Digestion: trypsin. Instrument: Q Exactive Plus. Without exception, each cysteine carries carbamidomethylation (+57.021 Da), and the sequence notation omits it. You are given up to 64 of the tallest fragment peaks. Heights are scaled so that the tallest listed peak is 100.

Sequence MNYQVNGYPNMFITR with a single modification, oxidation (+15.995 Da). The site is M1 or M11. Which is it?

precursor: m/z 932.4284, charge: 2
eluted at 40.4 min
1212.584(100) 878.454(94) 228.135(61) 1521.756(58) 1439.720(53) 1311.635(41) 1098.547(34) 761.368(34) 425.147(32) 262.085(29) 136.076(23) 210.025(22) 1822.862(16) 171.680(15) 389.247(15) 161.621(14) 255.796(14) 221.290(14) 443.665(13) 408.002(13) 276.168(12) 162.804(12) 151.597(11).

The ion evidence from y7 at 878.454, y10 at 1212.584 and y12 at 1439.720 matches a modified M1 and not a modification on M11. M1 is the modified position, so the peptide reads M[Oxidation]NYQVNGYPNMFITR.

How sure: secure
Peak annotations: 136.076: Imm-Y, 228.135: internal QV, 262.085: b2, 276.168: y2, 389.247: y3, 425.147: b3, 878.454: y7, 1098.547: y9, 1212.584: y10, 1311.635: y11, 1439.720: y12